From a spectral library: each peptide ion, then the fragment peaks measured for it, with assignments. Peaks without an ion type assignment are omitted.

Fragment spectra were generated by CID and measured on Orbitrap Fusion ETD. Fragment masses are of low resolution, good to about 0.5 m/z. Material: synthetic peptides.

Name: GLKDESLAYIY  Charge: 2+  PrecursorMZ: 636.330
277.13[9][y2-H2O]  295.13[21][y2]  458.20[21][y3]  489.35[37][b9++]  529.25[15][y4]
543.36[11][b5]  545.89[100][b10++]  551.33[7][y9++]  608.31[15][y10++]  612.29[7][b6-H2O]
627.13[53][prec-H2O++]  725.46[6][b7-H2O]  729.40[7][y6]  743.36[19][b7]  744.36[7][b7 isotope]
814.43[39][b8]  815.46[10][b8 isotope]  977.45[79][b9]  978.48[20][b9 isotope]  1090.56[32][b10]
1091.51[10][b10 isotope]
Match confidence: 0.99

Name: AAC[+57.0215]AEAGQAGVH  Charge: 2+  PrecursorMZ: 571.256
255.11[5][y2]  303.10[23][b3]  312.09[21][y3]  374.13[15][b4]  383.16[31][y4]
384.21[5][y4 isotope]  475.11[4][a5]  485.13[7][b5-H2O]  500.37[100][y10++]  503.18[37][b5]
504.22[6][b5 isotope]  511.21[12][y5]  546.20[5][a6]  562.05[45][prec-H2O++]  631.26[11][b7]
639.33[60][y7]  640.29[14][y7 isotope]  759.32[18][b8]  760.27[5][b8 isotope]  768.36[43][y8]
769.37[14][y8 isotope]  830.38[24][b9]  831.30[6][b9 isotope]  839.38[44][y9]  840.43[11][y9 isotope]
887.30[4][b10]  986.42[8][b11]  999.39[5][y10]
Match confidence: 0.99